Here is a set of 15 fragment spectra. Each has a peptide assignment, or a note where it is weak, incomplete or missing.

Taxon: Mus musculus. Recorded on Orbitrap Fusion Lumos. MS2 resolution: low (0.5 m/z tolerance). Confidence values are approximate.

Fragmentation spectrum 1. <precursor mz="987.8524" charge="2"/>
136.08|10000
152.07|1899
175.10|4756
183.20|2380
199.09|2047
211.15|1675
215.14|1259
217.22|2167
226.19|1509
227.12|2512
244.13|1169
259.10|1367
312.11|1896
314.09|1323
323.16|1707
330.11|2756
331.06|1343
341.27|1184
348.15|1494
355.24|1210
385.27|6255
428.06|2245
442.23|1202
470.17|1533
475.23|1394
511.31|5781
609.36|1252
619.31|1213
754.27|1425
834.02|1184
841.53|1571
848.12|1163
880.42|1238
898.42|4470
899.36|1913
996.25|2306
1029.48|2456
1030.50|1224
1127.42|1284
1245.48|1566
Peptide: LPS[Phospho]SS[Phospho]SEMGSQDGS[Phospho]PLR
Est. probability: 0.30
Lower-ranked matches: LPS[Phospho]S[Phospho]SSEMGSQDGS[Phospho]PLR, 0.30; LPSS[Phospho]S[Phospho]SEMGSQDGS[Phospho]PLR, 0.20; LPS[Phospho]SSS[Phospho]EMGSQDGS[Phospho]PLR, 0.05
Positional isomers that this scan does not fully resolve.
Peak identities (top candidate): {"y1": 175.10, "a2": 183.20, "b2": 211.15, "y3": 385.27, "y8²⁺": 470.17, "y5-H3PO4": 511.31, "y5": 609.36, "y7-H3PO4": 754.27, "y15-H3PO4²⁺": 834.02, "y8-H3PO4": 841.53, "b7": 848.12, "y9-H3PO4": 898.42, "y9-H3PO4 M+1": 899.36, "y9": 996.25, "y10-H3PO4": 1029.48, "y10-H3PO4 M+1": 1030.50, "y10": 1127.42, "y12-H3PO4": 1245.48}

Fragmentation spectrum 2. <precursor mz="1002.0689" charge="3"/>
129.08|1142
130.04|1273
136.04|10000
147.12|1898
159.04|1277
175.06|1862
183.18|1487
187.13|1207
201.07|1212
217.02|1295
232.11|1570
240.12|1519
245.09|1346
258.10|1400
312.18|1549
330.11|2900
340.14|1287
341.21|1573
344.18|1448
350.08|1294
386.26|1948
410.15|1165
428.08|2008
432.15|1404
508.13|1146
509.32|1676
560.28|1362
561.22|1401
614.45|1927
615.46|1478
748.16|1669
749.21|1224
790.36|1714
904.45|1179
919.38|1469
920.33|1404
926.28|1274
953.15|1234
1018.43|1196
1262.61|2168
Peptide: unassigned

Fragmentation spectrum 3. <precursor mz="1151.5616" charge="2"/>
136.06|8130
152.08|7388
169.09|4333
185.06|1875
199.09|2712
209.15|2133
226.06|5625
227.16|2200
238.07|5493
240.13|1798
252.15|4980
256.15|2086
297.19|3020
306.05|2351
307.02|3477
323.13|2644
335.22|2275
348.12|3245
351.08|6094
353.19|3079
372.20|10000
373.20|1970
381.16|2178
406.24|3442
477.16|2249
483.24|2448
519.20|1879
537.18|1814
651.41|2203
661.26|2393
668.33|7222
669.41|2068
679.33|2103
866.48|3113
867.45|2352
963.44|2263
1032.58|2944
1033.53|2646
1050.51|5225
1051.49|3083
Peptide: no confident match

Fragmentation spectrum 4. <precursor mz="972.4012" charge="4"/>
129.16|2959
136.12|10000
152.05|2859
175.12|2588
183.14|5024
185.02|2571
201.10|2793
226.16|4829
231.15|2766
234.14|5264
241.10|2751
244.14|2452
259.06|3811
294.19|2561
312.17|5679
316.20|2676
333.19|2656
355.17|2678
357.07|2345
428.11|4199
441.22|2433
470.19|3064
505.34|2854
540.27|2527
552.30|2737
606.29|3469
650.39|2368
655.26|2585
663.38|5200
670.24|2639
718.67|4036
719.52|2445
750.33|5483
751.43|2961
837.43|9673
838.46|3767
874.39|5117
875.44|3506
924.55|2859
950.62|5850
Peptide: not identified

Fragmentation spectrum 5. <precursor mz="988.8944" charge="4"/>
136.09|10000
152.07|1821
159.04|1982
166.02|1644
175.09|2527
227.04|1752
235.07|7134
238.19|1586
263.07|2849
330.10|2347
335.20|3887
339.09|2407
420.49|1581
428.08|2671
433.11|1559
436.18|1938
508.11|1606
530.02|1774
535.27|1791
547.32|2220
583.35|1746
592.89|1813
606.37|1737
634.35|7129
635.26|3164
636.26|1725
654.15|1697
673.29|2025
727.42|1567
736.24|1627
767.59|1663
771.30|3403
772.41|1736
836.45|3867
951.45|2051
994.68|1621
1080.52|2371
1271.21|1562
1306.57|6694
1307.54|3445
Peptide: not identified

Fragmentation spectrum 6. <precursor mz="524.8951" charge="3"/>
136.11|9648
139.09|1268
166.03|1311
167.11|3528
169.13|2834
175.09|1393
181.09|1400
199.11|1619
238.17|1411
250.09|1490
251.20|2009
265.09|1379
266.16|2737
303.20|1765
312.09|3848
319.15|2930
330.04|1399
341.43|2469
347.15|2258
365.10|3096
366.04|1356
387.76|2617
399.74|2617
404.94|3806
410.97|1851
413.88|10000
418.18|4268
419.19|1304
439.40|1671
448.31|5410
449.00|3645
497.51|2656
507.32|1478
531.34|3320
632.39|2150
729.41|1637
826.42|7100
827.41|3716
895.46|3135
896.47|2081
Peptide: ESS[Phospho]PVPS[Phospho]PTLDRK
Est. probability: 0.75
Lower-ranked matches: ES[Phospho]SPVPS[Phospho]PTLDRK, 0.25
Positional isomers that this scan does not fully resolve.
Peak identities (top candidate): {"b2-H2O": 199.11, "y4²⁺": 266.16, "y2": 303.20, "y6²⁺ or y9³⁺": 365.10, "y7-H3PO4²⁺": 399.74, "b7-H2O²⁺": 413.88, "y3": 418.18, "y3 M+1": 419.19, "y7²⁺": 449.00, "y8²⁺": 497.51, "y4": 531.34, "y5": 632.39, "y6": 729.41}

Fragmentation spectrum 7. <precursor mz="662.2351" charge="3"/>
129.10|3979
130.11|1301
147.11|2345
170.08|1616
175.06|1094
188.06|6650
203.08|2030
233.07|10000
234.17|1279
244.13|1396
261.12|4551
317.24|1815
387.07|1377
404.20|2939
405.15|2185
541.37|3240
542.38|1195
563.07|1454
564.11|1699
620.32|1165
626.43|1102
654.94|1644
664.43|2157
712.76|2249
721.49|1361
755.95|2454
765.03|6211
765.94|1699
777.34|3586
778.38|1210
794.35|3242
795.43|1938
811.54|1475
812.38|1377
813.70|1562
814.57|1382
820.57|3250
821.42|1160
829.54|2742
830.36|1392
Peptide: MESDS[Phospho]DS[Phospho]DKSSDHSGLK
Est. probability: 0.25
Lower-ranked matches: MESDS[Phospho]DSDKSS[Phospho]DHSGLK, 0.15; MESDS[Phospho]DSDKS[Phospho]SDHSGLK, 0.10; MESDSDS[Phospho]DKSS[Phospho]DHSGLK, 0.10
Positional isomers that this scan does not fully resolve.
Peak identities (top candidate): {"y1-H2O": 129.10, "y1": 147.11, "a2": 233.07, "b2": 261.12, "y3": 317.24, "y4": 404.20, "y5": 541.37, "y5 M+1": 542.38, "y13-H3PO4²⁺": 712.76}

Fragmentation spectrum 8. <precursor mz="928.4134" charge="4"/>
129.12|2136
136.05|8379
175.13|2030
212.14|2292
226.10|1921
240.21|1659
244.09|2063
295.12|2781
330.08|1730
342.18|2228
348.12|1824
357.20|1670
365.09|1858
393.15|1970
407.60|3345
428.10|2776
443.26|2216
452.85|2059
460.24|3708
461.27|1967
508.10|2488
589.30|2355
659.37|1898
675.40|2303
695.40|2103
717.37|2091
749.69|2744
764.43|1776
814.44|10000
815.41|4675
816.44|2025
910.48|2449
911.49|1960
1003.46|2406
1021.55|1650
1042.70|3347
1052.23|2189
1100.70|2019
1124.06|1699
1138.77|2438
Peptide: no peptide assigned

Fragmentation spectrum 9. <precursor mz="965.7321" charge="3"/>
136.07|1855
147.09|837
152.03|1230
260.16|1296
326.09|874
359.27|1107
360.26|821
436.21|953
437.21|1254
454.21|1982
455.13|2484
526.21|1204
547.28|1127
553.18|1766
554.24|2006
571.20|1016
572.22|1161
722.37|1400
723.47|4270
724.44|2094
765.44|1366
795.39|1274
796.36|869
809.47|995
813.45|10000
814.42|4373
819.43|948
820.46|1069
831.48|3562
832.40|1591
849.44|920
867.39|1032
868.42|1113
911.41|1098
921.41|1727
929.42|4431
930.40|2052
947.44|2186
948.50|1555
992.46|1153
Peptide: unidentified

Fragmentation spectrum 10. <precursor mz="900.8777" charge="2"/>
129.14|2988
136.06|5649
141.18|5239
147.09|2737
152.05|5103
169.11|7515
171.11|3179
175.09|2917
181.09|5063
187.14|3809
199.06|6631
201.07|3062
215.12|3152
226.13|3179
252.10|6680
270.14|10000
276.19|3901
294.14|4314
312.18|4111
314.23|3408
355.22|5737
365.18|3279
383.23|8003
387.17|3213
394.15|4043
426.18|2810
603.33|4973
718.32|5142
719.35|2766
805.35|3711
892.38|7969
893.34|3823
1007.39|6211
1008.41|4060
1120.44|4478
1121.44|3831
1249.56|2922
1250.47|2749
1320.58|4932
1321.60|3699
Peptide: APTLAELDSSDS[Phospho]EEEK
Est. probability: 0.85
Lower-ranked matches: APTLAELDSS[Phospho]DSEEEK, 0.10
Positional isomers that this scan does not fully resolve.
PTMs: phosphorylation on S12
Calculated mass: 1799.7350 Da
Peak identities (top candidate): {"y1-H2O": 129.14, "a2": 141.18, "y1": 147.09, "b2": 169.11, "b3-H2O": 252.10, "b3": 270.14, "y2": 276.19, "b4-H2O": 365.18, "b4": 383.23, "a5": 426.18, "y5-H3PO4": 603.33, "y6-H3PO4": 718.32, "y6-H3PO4 M+1": 719.35, "y7-H3PO4": 805.35, "y9-H3PO4": 1007.39, "y9-H3PO4 M+1": 1008.41, "y10-H3PO4": 1120.44, "y10-H3PO4 M+1": 1121.44, "y11-H3PO4 or b12-H2O": 1249.56, "y12-H3PO4": 1320.58, "y12-H3PO4 M+1": 1321.60}

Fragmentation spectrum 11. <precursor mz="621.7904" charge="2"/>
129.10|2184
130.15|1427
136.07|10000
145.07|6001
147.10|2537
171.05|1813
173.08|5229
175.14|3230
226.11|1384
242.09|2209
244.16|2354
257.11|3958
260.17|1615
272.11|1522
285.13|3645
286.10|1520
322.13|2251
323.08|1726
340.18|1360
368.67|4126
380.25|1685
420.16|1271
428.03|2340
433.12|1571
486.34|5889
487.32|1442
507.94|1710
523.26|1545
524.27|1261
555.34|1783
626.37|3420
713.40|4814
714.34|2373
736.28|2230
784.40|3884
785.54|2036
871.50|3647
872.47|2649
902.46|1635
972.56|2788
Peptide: TATSASAS[Phospho]PTLR
Est. probability: 0.95
PTMs: phosphorylation on S8
Calculated mass: 1241.5653 Da
Peak identities: {"a2": 145.07, "b2": 173.08, "y1": 175.14, "y4": 486.34, "y4 M+1": 487.32, "y5-H3PO4": 555.34, "y6-H3PO4": 626.37, "y7-H3PO4": 713.40, "y7-H3PO4 M+1": 714.34, "y8-H3PO4": 784.40, "y8-H3PO4 M+1": 785.54, "y9-H3PO4": 871.50, "y10-H3PO4": 972.56}

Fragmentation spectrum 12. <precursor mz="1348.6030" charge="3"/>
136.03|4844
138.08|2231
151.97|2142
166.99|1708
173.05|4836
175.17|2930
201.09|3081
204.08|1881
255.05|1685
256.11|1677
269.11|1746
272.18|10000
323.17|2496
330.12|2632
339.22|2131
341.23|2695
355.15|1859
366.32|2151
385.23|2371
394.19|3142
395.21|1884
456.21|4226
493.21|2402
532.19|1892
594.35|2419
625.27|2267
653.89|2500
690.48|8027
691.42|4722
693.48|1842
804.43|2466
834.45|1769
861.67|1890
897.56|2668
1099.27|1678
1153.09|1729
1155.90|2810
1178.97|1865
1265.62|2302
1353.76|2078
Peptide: no confident match

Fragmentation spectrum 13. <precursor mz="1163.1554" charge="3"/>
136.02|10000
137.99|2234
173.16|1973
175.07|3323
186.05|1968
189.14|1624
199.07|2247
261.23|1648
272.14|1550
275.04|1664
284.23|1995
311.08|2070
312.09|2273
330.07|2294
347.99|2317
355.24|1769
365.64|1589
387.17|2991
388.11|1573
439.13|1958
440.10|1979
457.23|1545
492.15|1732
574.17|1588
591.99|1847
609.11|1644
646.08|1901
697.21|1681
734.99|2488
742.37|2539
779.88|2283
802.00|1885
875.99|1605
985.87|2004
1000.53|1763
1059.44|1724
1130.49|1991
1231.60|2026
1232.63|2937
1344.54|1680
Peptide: unassigned

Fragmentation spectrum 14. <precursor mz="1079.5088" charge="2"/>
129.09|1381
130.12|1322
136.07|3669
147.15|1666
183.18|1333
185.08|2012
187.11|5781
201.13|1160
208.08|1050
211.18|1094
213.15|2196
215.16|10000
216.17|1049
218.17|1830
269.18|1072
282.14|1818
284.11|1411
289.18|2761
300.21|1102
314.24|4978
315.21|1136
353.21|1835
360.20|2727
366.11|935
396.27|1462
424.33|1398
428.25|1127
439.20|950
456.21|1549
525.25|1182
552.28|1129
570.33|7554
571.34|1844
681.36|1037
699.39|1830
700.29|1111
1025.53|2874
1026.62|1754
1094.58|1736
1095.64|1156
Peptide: TLVLSSS[Phospho]PTS[Phospho]PTQEPLAAAK
Est. probability: 0.45
Lower-ranked matches: TLVLS[Phospho]SSPTS[Phospho]PTQEPLAAAK, 0.20; TLVLSS[Phospho]SPTS[Phospho]PTQEPLAAAK, 0.15
Positional isomers that this scan does not fully resolve.
Peak identities (top candidate): {"y1-H2O": 129.09, "y1": 147.15, "a2": 187.11, "y2-NH3": 201.13, "b2": 215.16, "y2": 218.17, "y3": 289.18, "b3": 314.24, "y4": 360.20, "y6-H2O": 552.28, "y6": 570.33, "y6 M+1": 571.34, "y7-H2O": 681.36, "y7": 699.39, "y10": 1025.53, "y10 M+1": 1026.62, "y11-H3PO4": 1094.58, "y11-H3PO4 M+1": 1095.64}

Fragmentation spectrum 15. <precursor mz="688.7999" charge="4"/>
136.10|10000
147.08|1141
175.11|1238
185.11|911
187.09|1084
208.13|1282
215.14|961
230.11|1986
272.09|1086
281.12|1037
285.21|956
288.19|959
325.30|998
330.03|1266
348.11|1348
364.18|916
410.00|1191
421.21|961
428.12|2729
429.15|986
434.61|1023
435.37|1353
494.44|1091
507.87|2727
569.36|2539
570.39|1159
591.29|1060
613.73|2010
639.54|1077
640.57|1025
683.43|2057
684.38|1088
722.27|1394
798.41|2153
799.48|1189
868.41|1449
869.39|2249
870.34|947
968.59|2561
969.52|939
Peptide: unknown